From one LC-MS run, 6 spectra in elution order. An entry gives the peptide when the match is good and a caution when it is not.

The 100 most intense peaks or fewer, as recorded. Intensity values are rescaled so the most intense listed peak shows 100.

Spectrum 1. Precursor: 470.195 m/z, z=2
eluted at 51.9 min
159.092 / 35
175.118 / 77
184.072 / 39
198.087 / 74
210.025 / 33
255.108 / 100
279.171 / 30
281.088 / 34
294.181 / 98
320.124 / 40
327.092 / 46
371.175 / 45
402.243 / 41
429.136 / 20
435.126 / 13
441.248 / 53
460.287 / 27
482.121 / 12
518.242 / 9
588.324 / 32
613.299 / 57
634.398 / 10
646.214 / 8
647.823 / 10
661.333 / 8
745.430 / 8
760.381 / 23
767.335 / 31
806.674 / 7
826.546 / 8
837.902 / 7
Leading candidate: GDGD(-h2o)GDFFK
Confidence: 0.75
Runners-up: GD(-h2o)GDGDFFK (0.10)
Matched peaks for the first candidate:
294.181 y(2)+
320.124 GDF internal
327.092 b(4)+
441.248 y(3)+
613.299 y(5)+
646.214 b(7)+
767.335 y(7)+

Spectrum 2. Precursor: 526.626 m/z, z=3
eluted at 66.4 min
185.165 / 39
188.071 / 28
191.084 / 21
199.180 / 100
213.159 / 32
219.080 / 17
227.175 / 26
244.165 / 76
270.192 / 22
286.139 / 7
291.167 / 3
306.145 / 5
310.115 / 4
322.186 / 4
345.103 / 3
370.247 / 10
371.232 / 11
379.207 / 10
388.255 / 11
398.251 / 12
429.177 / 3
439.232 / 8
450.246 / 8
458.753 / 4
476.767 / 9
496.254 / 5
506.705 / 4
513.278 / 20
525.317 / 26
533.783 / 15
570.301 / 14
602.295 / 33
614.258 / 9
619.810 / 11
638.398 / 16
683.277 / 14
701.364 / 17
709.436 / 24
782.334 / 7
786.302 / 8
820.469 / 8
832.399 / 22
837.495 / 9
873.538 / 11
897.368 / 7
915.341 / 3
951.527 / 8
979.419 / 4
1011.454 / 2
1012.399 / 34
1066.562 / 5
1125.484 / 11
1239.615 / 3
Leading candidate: LILGDNN(deam)QALHQLK
Confidence: 0.55
Runners-up: LILGDN(deam)NQALHQLK (0.40)
Matched peaks for the first candidate:
199.180 a(2)+
227.175 b(2)+
286.139 LGD internal
322.186 ALH internal
345.103 DNN(deam) internal
370.247 y(3)-H2O+
371.232 y(3)-NH3+
379.207 LHQ internal
388.255 y(3)+
450.246 QALH internal
476.767 y(8)++
533.783 y(9)++
619.810 y(11)++
638.398 y(5)+
709.436 y(6)+
820.469 y(7)-NH3+
837.495 y(7)+
1066.562 y(9)+

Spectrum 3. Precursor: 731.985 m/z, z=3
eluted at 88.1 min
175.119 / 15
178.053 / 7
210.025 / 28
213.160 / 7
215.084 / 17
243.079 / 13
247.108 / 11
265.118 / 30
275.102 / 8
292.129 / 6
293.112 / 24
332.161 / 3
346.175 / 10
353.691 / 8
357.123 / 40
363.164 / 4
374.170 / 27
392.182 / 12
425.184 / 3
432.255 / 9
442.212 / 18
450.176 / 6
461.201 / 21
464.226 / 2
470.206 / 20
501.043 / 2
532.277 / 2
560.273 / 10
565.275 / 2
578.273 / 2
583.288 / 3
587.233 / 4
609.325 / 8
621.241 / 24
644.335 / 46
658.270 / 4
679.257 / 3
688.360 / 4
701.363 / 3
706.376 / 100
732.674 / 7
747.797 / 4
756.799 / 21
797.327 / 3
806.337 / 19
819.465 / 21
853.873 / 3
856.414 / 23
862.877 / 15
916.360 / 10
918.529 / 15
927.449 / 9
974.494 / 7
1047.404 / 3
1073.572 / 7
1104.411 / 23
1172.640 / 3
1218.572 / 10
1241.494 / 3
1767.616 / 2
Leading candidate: C(pyrocam)VNIIVVGDHGMEEAHC(cam)DR
Confidence: 0.75
Runners-up: none
Matched peaks:
175.119 y(1)+
215.084 a(2)+
243.079 b(2)+
357.123 b(3)+
442.212 a(4)+
450.176 y(3)+
470.206 b(4)+
565.275 b(5)-H2O+
583.288 b(5)+
587.233 y(4)+
621.241 y(10)++
658.270 y(5)+
747.797 y(13)-H2O++
756.799 y(13)++
797.327 y(14)-H2O++
806.337 y(14)++
853.873 y(15)-H2O++
862.877 y(15)++
916.360 y(7)+
1047.404 y(8)+
1104.411 y(9)+
1241.494 y(10)+

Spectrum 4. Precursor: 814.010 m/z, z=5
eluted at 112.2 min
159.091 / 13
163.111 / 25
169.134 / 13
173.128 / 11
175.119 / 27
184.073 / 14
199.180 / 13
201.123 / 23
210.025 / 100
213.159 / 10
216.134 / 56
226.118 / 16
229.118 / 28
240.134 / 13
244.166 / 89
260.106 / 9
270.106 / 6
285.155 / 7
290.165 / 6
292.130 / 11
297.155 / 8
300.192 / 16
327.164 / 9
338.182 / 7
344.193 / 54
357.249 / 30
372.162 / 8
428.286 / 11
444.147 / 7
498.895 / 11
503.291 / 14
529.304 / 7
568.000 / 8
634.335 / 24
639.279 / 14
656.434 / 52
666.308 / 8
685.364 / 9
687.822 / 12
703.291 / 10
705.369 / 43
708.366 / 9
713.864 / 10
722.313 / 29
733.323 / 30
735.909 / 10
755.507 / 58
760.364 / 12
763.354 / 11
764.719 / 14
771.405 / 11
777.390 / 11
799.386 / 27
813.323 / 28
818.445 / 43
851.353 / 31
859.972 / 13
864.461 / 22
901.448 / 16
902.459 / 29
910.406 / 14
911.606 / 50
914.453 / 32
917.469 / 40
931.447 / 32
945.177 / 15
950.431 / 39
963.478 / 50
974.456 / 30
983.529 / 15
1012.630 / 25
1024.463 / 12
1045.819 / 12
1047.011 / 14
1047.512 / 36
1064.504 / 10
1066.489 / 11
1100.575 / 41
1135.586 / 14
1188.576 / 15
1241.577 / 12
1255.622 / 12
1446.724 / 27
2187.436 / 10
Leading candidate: SKQPIMSHFGGEGC(cam)STDSIKVQTSIDEMTGVVSIVLPK isolated at M+3
Confidence: 0.80
Runners-up: SKQPIMSHFGGEGC(cam)STDSIKVQ(deam)TSIDEMTGVVSIVLPK isolated at M+2 (0.10)
Matched peaks for the first candidate:
216.134 b(2)+
244.166 y(2)+
300.192 VSI internal
327.164 b(3)-NH3+
344.193 b(3)+
357.249 y(3)+
428.286 SIKV internal
656.434 y(6)+
685.364 b(6)+
755.507 y(7)+
910.406 b(17)++
911.606 y(9)+
1012.630 y(10)+

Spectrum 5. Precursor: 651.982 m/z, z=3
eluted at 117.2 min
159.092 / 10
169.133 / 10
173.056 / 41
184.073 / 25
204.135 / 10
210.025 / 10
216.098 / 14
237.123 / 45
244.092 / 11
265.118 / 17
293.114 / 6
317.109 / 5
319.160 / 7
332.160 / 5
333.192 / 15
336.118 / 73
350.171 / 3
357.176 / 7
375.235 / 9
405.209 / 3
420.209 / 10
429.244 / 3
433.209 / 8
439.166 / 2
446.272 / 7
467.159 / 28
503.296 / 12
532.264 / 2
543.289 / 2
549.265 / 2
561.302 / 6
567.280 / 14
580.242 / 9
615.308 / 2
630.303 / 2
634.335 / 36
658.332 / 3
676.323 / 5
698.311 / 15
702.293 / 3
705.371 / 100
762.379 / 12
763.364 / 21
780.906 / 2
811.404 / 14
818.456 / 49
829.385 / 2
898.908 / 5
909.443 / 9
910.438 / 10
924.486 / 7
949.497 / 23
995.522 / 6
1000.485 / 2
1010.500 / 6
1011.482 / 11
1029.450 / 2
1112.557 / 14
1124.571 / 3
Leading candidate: NELEDTQQAIIMFTDGK isolated at M+1
Confidence: 0.99
Runners-up: none
Matched peaks:
204.135 y(2)+
216.098 a(2)+
244.092 b(2)+
319.160 y(3)+
357.176 b(3)+
420.209 y(4)+
549.265 y(5)-H2O+
567.280 y(5)+
698.311 y(6)+
702.293 b(6)+
811.404 y(7)+
924.486 y(8)+
995.522 y(9)+
1029.450 b(9)+

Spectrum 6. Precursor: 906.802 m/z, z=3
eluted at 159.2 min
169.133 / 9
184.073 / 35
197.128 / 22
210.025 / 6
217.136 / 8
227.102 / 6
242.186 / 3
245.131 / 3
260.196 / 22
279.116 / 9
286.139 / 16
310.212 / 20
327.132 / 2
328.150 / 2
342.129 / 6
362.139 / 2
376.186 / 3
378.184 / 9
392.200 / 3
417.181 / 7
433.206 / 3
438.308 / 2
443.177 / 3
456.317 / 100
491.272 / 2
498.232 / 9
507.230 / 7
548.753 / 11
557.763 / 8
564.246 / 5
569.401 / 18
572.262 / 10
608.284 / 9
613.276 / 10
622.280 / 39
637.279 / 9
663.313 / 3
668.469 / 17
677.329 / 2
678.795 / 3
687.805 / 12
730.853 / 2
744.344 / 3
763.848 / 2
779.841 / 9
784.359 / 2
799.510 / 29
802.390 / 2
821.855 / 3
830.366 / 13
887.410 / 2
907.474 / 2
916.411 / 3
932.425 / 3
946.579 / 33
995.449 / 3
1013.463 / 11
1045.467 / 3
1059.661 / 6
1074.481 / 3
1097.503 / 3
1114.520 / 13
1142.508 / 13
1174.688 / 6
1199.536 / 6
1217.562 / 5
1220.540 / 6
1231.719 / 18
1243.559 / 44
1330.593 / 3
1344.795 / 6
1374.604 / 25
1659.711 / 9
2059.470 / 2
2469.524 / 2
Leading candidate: TPEDIRD(-h2o)GFTEMLGDLFMVLPVIK
Confidence: 0.75
Runners-up: TPED(-h2o)IRDGFTEMLGDLFMVLPVIK (0.05)
Matched peaks for the first candidate:
169.133 PV-CO internal
197.128 PV internal
217.136 ML-CO internal
227.102 PE internal
242.186 y(2)-H2O+
245.131 ML internal
260.196 y(2)+
279.116 FM internal
286.139 LGD internal
310.212 VLP internal
328.150 b(3)+
342.129 PED internal
362.139 TEM internal
376.186 DLF internal
378.184 FMV internal
392.200 LFM internal
417.181 MLGD internal
433.206 GDLF internal
438.308 y(4)-H2O+
443.177 b(4)+
456.317 y(4)+
498.232 b(9)-H2O++
507.230 DLFM internal
548.753 b(10)-H2O++
557.763 b(10)++
569.401 y(5)+
613.276 b(11)-H2O++
622.280 b(11)++
668.469 y(6)+
678.795 b(12)-H2O++
687.805 b(12)++
744.344 b(13)++
763.848 b(14)-H2O++
799.510 y(7)+
821.855 b(15)-NH3++
830.366 b(15)++
946.579 y(8)+
995.449 b(9)-H2O+
1013.463 b(9)+
1059.661 y(9)+
1114.520 b(10)+
1174.688 y(10)+
1231.719 y(11)+
1243.559 b(11)+
1344.795 y(12)+
1374.604 b(12)+
1659.711 b(15)+

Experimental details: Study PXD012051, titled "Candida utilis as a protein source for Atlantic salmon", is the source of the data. The sample was taken from Salmo salar. Plasma diluted to 40 µg protein, in-solution trypsin digestion, ZipTip C18 cleanup; nanoLC on 50 cm Acclaim PepMap C18 coupled to Q Exactive, DDA top-10 HCD, label-free MS1 quantification with MaxQuant. The sample: material: blood plasma. Proteins were proteolysed with trypsin. Spectrometer: Q Exactive.